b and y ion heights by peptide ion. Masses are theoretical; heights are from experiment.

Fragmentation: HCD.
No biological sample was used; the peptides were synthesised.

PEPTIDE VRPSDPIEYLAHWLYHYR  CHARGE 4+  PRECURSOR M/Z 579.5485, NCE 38
175.119	18	y1+
256.177	8	b2+
278.148	5	b5++
326.674	8	b6++
338.182	7	y2+
475.241	13	y3+
537.767	18	y7++
555.284	100	y12+++
555.289	100	b5+
573.286	16	y8++
629.828	12	y9++
638.305	23	y4+
652.341	48	b6+
711.359	14	y10++
751.389	31	y5+
765.425	9	b7+
775.881	16	y11++
894.468	7	b8+
937.468	55	y6+
938.462	21	y14++
1074.527	18	y7+
1145.564	12	y8+
1258.648	5	y9+

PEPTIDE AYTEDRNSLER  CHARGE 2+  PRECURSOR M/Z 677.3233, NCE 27
175.119	53	y1+
235.108	13	b2+
304.162	4	y2+
336.155	4	b3+
387.714	100	y6++
417.246	2	y3+
445.228	34	y7++
504.278	4	y4+
509.749	2	y8++
560.273	7	y9++
580.225	2	b5+
590.267	1	b10++
618.321	10	y5+
641.805	3	y10++
736.326	4	b6+
774.422	2	y6+
850.369	2	b7+
937.401	3	b8+
1050.485	7	b9+
1179.528	30	b10+

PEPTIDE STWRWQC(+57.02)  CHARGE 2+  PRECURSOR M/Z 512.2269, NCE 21
179.048	77	y1+
189.087	40	b2+
307.107	7	y2+
418.187	32	y5++
423.206	8	b6++
468.711	18	y6++
531.267	11	b4+
649.287	8	y4+
717.347	32	b5+
835.367	100	y5+
845.405	98	b6+

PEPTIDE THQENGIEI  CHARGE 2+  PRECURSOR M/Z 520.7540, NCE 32
132.102	57	y1+
239.114	23	b2+
334.143	11	b6++
367.172	17	b3+
496.215	18	b4+
610.258	13	b5+
667.279	100	b6+
780.363	38	b7+
909.406	20	b8+

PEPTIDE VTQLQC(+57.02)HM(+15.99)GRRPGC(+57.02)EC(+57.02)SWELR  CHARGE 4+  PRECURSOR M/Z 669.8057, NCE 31
175.119	19	y1+
201.123	27	b2+
288.203	63	y2+
329.182	7	b3+
417.246	5	y3+
442.266	3	b4+
554.924	3	y13+++
603.325	5	y4+
603.936	2	y14+++
690.357	6	y5+
702.966	23	y16+++
725.322	12	y11++
745.652	53	y17+++
783.347	89	y18+++
803.372	2	y12++
826.033	100	y19+++
831.883	4	y13++
850.388	6	y6+
859.716	75	y20+++
1014.450	2	b8+
1293.535	4	y10+

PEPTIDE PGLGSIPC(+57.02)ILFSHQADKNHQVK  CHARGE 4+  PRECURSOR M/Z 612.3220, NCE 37
147.113	100	y1+
155.081	97	b2+
246.181	31	y2+
268.166	54	b3+
325.187	77	b4+
412.219	65	b5+
511.299	30	y4+
525.303	63	b6+
602.813	50	y10++
625.342	17	y5+
641.328	28	y16+++
646.329	44	y11++
719.863	64	y12++
776.405	56	y13++
782.387	17	b8+
832.947	48	y14++
868.464	25	y7+
912.962	25	y15++
939.501	49	y8+
961.489	55	y16++

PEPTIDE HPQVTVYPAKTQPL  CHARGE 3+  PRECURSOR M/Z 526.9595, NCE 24
132.102	12	y1+
229.155	37	y2+
282.150	5	b5++
331.685	4	b6++
377.727	70	y7++
413.216	5	b7++
459.258	24	y8++
462.246	5	b4+
563.294	11	b5+
586.356	4	y5+
657.393	8	y6+
662.362	96	b6+
675.862	19	b12++
754.446	100	y7+
825.425	29	b7+
917.509	9	y8+

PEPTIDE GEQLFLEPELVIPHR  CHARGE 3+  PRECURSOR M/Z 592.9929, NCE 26
156.593	1	y2++
175.119	5	y1+
187.071	28	b2+
205.119	6	y3++
261.661	3	y4++
311.195	1	y5++
312.178	2	y2+
315.130	54	b3+
367.737	4	y6++
409.231	86	y3+
428.214	17	b4+
432.259	1	y7++
480.785	100	y8++
522.315	35	y4+
545.306	15	y9++
575.282	9	b5+
601.848	14	y10++
621.383	27	y5+
675.382	24	y11++
688.366	5	b6+
731.924	12	y12++
734.467	16	y6+
795.954	4	y13++
817.409	4	b7+
863.510	5	y7+
960.562	56	y8+
1043.504	2	b9+
1089.605	8	y9+
1156.589	2	b10+
1202.689	3	y10+
1255.657	2	b11+
1349.758	1	y11+

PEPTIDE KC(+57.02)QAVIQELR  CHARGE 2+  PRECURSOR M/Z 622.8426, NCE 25
175.119	18	y1+
288.203	49	y2+
289.133	31	b2+
417.191	9	b3+
417.246	5	y3+
488.229	9	b4+
545.304	27	y4+
558.795	88	y9++
587.297	21	b5+
658.388	55	y5+
700.381	14	b6+
757.457	33	y6+
828.494	54	y7+
956.552	89	y8+
1070.566	4	b9+
1116.583	100	y9+

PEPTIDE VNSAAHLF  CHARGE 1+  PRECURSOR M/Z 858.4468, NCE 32
214.119	4	b2+
279.170	5	y2+
301.151	6	b3+
372.188	6	b4+
416.229	60	y3+
443.225	14	b5+
487.266	13	y4+
558.303	4	y5+
580.284	100	b6+
645.336	5	y6+
693.368	40	b7+
759.378	3	y7+

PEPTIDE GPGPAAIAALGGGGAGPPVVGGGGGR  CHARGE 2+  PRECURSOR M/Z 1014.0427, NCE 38
155.081	57	b2+
175.119	65	y1+
212.103	31	b3+
309.156	28	b4+
380.193	44	b5+
451.230	37	b6+
460.226	44	y6+
559.295	24	y7+
706.388	16	b9+
852.469	27	y10+
909.490	34	y11+
980.527	13	y12+
1037.549	20	y13+
1094.570	13	y14+
1151.592	28	y15+
1208.613	100	y16+
1321.697	45	y17+
1392.734	41	y18+
1463.771	71	y19+
1576.855	25	y20+

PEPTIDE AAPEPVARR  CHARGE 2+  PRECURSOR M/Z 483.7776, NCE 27
143.081	4	b2+
175.119	15	y1+
299.693	37	y5++
412.741	100	y7++
448.259	8	y8++
598.378	13	y5+
792.436	5	b8+
824.474	8	y7+

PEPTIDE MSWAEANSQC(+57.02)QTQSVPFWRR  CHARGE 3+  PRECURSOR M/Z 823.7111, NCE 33
175.119	27	y1+
219.080	4	b2+
405.159	13	b3+
732.862	4	y11++
761.421	4	y5+
796.891	5	y12++
840.407	22	y13++
897.429	44	y14++
932.947	91	y15++
997.469	90	y16++
1032.987	100	y17++
1126.027	36	y18++
1169.543	25	y19++